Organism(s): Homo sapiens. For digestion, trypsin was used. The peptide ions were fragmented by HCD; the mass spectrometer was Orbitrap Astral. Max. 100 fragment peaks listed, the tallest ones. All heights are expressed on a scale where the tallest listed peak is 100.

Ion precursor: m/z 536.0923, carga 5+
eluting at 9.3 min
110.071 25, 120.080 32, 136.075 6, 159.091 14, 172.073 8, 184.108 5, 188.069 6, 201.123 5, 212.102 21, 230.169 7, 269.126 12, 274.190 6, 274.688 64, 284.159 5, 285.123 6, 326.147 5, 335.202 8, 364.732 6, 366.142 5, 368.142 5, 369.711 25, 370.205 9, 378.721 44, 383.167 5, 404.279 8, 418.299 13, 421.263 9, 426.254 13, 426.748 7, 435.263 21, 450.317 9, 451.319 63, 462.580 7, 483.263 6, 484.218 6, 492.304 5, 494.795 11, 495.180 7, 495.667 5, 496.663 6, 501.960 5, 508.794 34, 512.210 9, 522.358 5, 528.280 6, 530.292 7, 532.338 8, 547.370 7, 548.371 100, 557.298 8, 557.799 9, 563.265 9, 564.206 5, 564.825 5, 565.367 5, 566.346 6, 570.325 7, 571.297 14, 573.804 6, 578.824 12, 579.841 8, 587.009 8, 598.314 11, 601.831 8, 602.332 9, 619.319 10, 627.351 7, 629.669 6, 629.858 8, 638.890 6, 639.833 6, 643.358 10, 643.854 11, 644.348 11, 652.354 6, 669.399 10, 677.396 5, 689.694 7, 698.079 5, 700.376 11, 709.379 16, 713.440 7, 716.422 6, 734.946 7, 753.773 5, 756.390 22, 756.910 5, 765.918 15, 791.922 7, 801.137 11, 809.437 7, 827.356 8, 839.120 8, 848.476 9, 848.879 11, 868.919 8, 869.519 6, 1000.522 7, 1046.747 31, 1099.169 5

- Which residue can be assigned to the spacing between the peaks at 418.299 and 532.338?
  Here the gap is 114.039, a match for asparagine (N) with its residue mass of 114.043.

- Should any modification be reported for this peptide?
  Yes, the peptide carries a TMTpro tag on the N-terminus and a TMTpro tag on K19.

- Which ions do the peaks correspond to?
  m/z 451.319: y1
m/z 548.371: y2
m/z 274.688: y2²⁺
m/z 848.476: y6
m/z 530.292: y8²⁺
m/z 573.804: y9²⁺
m/z 418.299: b1
m/z 532.338: b2
m/z 669.399: b3
m/z 335.202: b3²⁺
m/z 378.721: b4²⁺
m/z 869.519: b5
m/z 435.263: b5²⁺
m/z 508.794: b6²⁺
m/z 601.831: b7²⁺
m/z 652.354: b8²⁺
m/z 709.379: b9²⁺
m/z 765.918: b10²⁺
m/z 809.437: b11²⁺
m/z 1000.522: b16²⁺
m/z 716.422: y4-H2O
m/z 369.711: b4-H2O²⁺
m/z 370.205: b4-NH3²⁺
m/z 426.254: b5-H2O²⁺
m/z 426.748: b5-NH3²⁺
m/z 643.358: b8-H2O²⁺
m/z 643.854: b8-NH3²⁺
m/z 700.376: b9-H2O²⁺
m/z 756.910: b10-H2O²⁺
m/z 172.073: internal NG
m/z 184.108: internal PN-CO
m/z 201.123: internal SI
m/z 212.102: internal PN
m/z 269.126: internal PNG
m/z 326.147: internal PNGG
m/z 383.167: internal PNGGG
m/z 512.210: internal PNGGGE
m/z 110.071: imm(H)
m/z 120.080: imm(F)
m/z 159.091: imm(W)
m/z 602.332: b7²⁺ iso1

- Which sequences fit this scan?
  {"[TMTpro]-INHSIFWTNLSPNGGGEPK[TMTpro]": "99%"}

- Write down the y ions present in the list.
  y1, y2, y6, y8 and y9.

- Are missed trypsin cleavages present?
  No missed cleavages.

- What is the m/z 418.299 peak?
  m/z 418.299 represents b1, namely the first residue (I), charge 1+.